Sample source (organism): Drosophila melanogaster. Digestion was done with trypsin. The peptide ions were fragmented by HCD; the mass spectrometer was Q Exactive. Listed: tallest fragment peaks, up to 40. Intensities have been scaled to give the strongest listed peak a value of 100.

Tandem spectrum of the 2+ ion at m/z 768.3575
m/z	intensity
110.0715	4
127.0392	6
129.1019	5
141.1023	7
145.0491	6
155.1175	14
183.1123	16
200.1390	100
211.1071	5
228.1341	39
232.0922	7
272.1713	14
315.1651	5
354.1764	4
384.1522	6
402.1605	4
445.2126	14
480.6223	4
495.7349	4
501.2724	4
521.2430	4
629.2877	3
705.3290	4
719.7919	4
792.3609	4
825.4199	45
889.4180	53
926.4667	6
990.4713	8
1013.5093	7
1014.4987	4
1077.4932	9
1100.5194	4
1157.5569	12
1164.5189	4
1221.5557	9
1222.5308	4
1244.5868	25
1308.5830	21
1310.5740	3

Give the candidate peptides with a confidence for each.
NISGSSTPSGM[Oxidation]QTPR
Assignment confidence: firm, 99%

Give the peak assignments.
| m/z | ion |
|---|---|
| 200.14 | a2 |
| 211.11 | b2-NH3 |
| 228.13 | b2 |
| 232.09 | int. SGS |
| 272.17 | y2 |
| 315.17 | b3 |
| 354.18 | b4-H2O |
| 445.21 | y8++ |
| 495.73 | y9++ |
| 501.27 | y4 |
| 629.29 | b7-H2O |
| 705.33 | y6 |
| 792.36 | y7 |
| 825.42 | y8-CH4SO |
| 889.42 | y8 |
| 926.47 | y9-CH4SO |
| 990.47 | y9 |
| 1077.49 | y10 |
| 1157.56 | y12-CH4SO |
| 1164.52 | y11 |
| 1221.56 | y12 |
| 1244.59 | y13-CH4SO |
| 1308.58 | y13 |